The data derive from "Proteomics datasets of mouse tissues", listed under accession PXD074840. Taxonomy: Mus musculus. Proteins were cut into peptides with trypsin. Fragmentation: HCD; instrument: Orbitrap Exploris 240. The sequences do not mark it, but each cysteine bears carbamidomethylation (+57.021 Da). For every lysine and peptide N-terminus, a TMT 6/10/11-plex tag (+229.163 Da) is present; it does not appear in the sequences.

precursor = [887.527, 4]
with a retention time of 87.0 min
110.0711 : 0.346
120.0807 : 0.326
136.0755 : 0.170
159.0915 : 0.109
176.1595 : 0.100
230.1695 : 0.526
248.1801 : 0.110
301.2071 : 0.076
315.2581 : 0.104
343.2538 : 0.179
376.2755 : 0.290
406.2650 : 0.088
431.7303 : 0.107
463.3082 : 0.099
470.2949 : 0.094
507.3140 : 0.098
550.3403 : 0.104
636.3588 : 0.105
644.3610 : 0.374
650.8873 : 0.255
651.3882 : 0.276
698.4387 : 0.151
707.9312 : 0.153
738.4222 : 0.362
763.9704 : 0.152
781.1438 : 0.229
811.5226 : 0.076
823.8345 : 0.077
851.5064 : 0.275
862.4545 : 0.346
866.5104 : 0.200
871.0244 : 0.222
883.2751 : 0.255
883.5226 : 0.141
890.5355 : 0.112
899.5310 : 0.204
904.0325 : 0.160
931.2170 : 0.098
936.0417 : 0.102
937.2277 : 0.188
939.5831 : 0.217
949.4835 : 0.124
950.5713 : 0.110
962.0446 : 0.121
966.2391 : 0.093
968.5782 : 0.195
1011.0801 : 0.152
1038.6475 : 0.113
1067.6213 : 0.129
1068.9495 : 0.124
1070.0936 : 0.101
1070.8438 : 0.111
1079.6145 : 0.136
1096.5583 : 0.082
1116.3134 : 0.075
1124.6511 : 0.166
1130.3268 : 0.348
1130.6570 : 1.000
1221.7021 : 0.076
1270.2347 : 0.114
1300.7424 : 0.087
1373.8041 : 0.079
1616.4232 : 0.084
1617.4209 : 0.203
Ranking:
- IWDLEGKIIVDELKQEVISTSSK (99%)
PTMs: only the fixed ones | Elemental formula: C150[13C]16H276N32[15N]4O47 | Theoretical neutral mass: 3546.0732 Da | Bond coverage: 14 of 22 | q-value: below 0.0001 | Organism: Mus musculus | Measured neutral mass: 3546.079 Da
Peak annotations:
230.1695  cleaved tag
644.3610  b3
738.4222  y5
376.2755  y1
651.3882  y4
851.5064  y6
650.8873  b7(2+)
883.2751  precursor-NH3(4+)
871.0244  b11(2+)
899.5310  b17(3+)
866.5104  b16(3+)
968.5782  y20(3+)
937.2277  b18(3+)
343.2538  b1
904.0325  y12(2+)
1011.0801  y14(2+)
763.9704  b9(2+)
883.5226  precursor-NH3(4+)+i
1079.6145  y8
1067.6213  y15(2+)
1068.9495  y22(3+)
950.5713  y7
159.0915  imm. W
315.2581  a1
550.3403  y3
463.3082  y2
966.2391  b19(3+)